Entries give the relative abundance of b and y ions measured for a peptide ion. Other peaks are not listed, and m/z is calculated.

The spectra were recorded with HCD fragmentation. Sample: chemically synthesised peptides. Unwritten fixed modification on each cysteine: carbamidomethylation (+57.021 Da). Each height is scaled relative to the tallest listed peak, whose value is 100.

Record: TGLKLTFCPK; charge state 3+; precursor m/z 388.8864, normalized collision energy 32
147.113=35% "y1"
159.076=13% "b2"
244.166=100% "y2"
272.160=4% "b3"
276.136=59% "y4^2"
400.255=3% "b4"
404.196=45% "y3"
447.249=21% "y7^2"
503.791=4% "y8^2"
513.340=9% "b5"
551.265=31% "y4"
614.387=3% "b6"
652.312=52% "y5"
765.396=61% "y6"
893.491=13% "y7"

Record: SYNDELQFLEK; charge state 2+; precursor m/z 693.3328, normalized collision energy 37
147.113=75% "y1"
251.103=68% "b2"
276.155=83% "y2"
365.146=8% "b3"
389.239=85% "y3"
480.173=14% "b4"
536.308=100% "y4"
609.215=4% "b5"
664.366=30% "y5"
722.299=3% "b6"
777.451=38% "y6"
906.493=20% "y7"
1021.520=21% "y8"
1135.563=24% "y9"

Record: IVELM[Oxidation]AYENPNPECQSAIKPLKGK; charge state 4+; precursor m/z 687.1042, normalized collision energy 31
147.113=2% "y1"
204.134=4% "y2"
213.160=13% "b2"
332.229=2% "y3"
335.734=1% "y6^2"
342.202=7% "b3"
455.286=3% "b4"
471.311=1% "y9^2"
485.938=14% "y13^3"
523.952=1% "y14^3"
542.366=12% "y5"
556.303=17% "y15^3"
602.322=7% "b5"
615.355=7% "y11^2"
670.461=5% "y6"
673.359=9% "b6"
679.877=4% "y12^2"
728.403=100% "y13^2"
764.377=1% "y20^3"
783.545=2% "y7"
785.424=8% "y14^2"
833.951=20% "y15^2"
836.422=5% "b7"
854.582=1% "y8"
890.972=3% "y16^2"
941.614=3% "y9"
955.494=2% "y17^2"
965.465=5% "b8"
1069.673=1% "y10"
1072.544=1% "y19^2"
1079.508=6% "b9"
1229.703=2% "y11"
1455.799=1% "y13"

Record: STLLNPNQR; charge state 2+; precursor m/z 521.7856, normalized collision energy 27
175.119=3% "y1"
189.087=15% "b2"
302.171=32% "b3"
303.178=3% "y2"
314.662=5% "y5^2"
371.204=3% "y6^2"
415.255=12% "b4"
417.220=1% "y3"
427.746=9% "y7^2"
514.273=96% "y4"
529.298=5% "b5"
628.316=100% "y5"
741.400=63% "y6"
854.484=25% "y7"

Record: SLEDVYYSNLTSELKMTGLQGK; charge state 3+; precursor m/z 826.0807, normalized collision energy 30
147.113=24% "y1"
201.123=66% "b2"
204.134=10% "y2"
330.166=16% "b3"
332.193=8% "y3"
445.193=43% "b4"
502.298=8% "y5"
544.261=6% "b5"
603.346=9% "y6"
703.390=8% "y13^2"
734.387=35% "y7"
760.411=18% "y14^2"
803.927=70% "y15^2"
862.482=20% "y8"
885.459=86% "y16^2"
966.990=100% "y17^2"
975.566=21% "y9"
1016.525=21% "y18^2"
1074.038=26% "y19^2"
1138.559=27% "y20^2"
1191.640=22% "y11"
1292.688=34% "y12"
1606.847=8% "y15"

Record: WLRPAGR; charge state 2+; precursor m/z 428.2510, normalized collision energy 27
175.119=30% "y1"
232.140=2% "y2"
278.669=12% "y5^2"
300.171=13% "b2"
303.178=2% "y3"
335.211=12% "y6^2"
400.230=100% "y4"
456.272=30% "b3"
556.331=4% "y5"
624.362=3% "b5"
669.415=2% "y6"
681.383=26% "b6"

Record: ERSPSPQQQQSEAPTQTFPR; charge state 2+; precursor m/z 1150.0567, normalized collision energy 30
175.119=8% "y1"
272.172=29% "y2"
286.151=9% "b2"
373.183=19% "b3"
419.240=10% "y3"
520.288=7% "y4"
557.268=20% "b5"
846.447=43% "y7"
871.926=11% "y15^2"
917.484=81% "y8"
1085.535=100% "y19^2"
1133.559=11% "y10"
1261.617=9% "y11"
1382.630=39% "b12"
1453.667=25% "b13"

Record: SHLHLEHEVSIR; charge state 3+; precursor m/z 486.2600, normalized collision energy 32
175.119=18% "y1"
225.098=100% "b2"
238.124=2% "b4^2"
288.203=7% "y2"
294.666=3% "b5^2"
338.182=29% "b3"
359.188=7% "b6^2"
370.706=49% "y6^2"
375.235=24% "y3"
427.717=21% "b7^2"
435.227=5% "y7^2"
474.303=54% "y4"
475.241=16% "b4"
491.769=15% "y8^2"
492.238=19% "b8^2"
541.773=3% "b9^2"
560.299=72% "y9^2"
588.325=8% "b5"
603.346=57% "y5"
616.841=56% "y10^2"
685.370=1% "y11^2"
717.368=15% "b6"
740.405=26% "y6"
854.427=2% "b7"
869.448=23% "y7"
982.532=24% "y8"
1119.591=1% "y9"

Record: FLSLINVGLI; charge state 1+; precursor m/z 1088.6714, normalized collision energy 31
132.102=6% "y1"
245.186=13% "y2"
261.160=82% "b2"
302.207=16% "y3"
348.192=100% "b3"
401.276=13% "y4"
461.276=64% "b4"
515.319=21% "y5"
574.360=29% "b5"
628.403=17% "y6"
688.403=22% "b6"
787.471=43% "b7"
844.493=18% "b8"

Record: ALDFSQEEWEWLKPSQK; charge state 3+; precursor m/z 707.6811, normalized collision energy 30
147.113=29% "y1"
185.128=81% "b2"
275.171=5% "y2"
294.179=22% "y5^2"
300.155=69% "b3"
362.203=5% "y3"
443.761=7% "y7^2"
447.224=6% "b4"
459.256=100% "y4"
587.351=35% "y5"
601.322=13% "y9^2"
665.843=12% "y10^2"
730.364=22% "y11^2"
794.394=21% "y12^2"
837.910=56% "y13^2"
886.515=22% "y7"
911.444=37% "y14^2"
968.957=78% "y15^2"
1015.557=18% "y8"
1201.636=14% "y9"
1330.679=11% "y10"
1459.722=7% "y11"

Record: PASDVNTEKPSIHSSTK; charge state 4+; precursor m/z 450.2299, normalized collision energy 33
147.113=24% "y1"
169.097=42% "b2"
248.160=16% "y2"
256.129=14% "b3"
280.145=27% "y5^2"
328.854=3% "y9^3"
335.193=16% "y3"
336.687=3% "y6^2"
371.156=73% "b4"
380.203=4% "y7^2"
405.551=8% "y11^3"
422.225=60% "y4"
428.730=67% "y8^2"
443.565=6% "y12^3"
459.565=6% "b13^3"
470.225=31% "b5"
476.588=5% "y13^3"
492.777=34% "y9^2"
543.941=8% "y15^3"
551.269=3% "b16^3"
557.299=11% "y10^2"
559.283=42% "y5"
563.772=4% "b11^2"
567.620=5% "y16^3"
584.267=14% "b6"
607.822=28% "y11^2"
620.314=4% "b12^2"
664.844=55% "y12^2"
672.367=10% "y6"
685.315=4% "b7"
714.378=22% "y13^2"
759.400=20% "y7"
771.892=25% "y14^2"
814.358=4% "b8"
815.408=17% "y15^2"
856.452=100% "y8"
942.453=3% "b9"
984.547=9% "y9"
1113.590=4% "y10"